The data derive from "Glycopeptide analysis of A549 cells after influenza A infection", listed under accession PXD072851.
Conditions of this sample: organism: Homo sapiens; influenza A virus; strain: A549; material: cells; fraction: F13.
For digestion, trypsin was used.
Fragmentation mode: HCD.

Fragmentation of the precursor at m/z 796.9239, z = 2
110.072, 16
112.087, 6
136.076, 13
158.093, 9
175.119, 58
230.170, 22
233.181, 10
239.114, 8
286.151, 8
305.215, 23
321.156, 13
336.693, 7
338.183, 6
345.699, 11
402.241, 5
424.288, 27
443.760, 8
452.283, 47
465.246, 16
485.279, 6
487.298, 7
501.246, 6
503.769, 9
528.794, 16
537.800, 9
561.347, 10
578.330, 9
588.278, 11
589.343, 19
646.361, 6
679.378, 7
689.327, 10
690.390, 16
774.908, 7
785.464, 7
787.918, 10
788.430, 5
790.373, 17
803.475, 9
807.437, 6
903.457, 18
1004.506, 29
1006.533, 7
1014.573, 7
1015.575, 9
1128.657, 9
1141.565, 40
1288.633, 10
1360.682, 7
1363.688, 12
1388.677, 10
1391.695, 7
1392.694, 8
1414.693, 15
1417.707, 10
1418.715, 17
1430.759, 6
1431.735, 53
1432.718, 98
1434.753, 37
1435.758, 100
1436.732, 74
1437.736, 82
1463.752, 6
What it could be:
1) (+304.21)-FHTITTSYYR [99%]
Mods: a TMTpro tag on the N-terminus
Formula: C68[13C]7H110N16[15N]2O20
Precursor mass error: +0.8 ppm
Matched intensity: 37%
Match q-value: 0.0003
Protein match: Ras-related protein Rab-10 (RAB10, P61026)
Organism: Homo sapiens
Measured neutral mass: 1591.833 Da
Residues whose order the peaks leave open: none
Assignments: 110.072 is Imm-H; 112.087 is Imm-R-NH3; 136.076 is Imm-Y; 158.093 is y1-NH3; 175.119 is y1; 305.215 is cleaved tag; 321.156 is y2-NH3; 338.183 is y2; 424.288 is a1; 443.760 is b5-H2O²⁺; 452.283 is b1; 501.246 is y3; 537.800 is b7-H2O²⁺; 561.347 is a2; 588.278 is y4; 589.343 is b2; 689.327 is y5; 690.390 is b3; 785.464 is b4-H2O; 787.918 is precursor-H2O²⁺; 790.373 is y6; 803.475 is b4; 903.457 is y7; 1004.506 is y8; 1141.565 is y9
Another precursor seems to contribute: (+304.21)-C(+57.02)LTQQAVALQR, charge 2, m/z 796.45; its peaks: 487.298 is y4; 578.330 is b2; 679.378 is b3; 807.437 is b4; 1006.533 is b6; 1014.573 is y9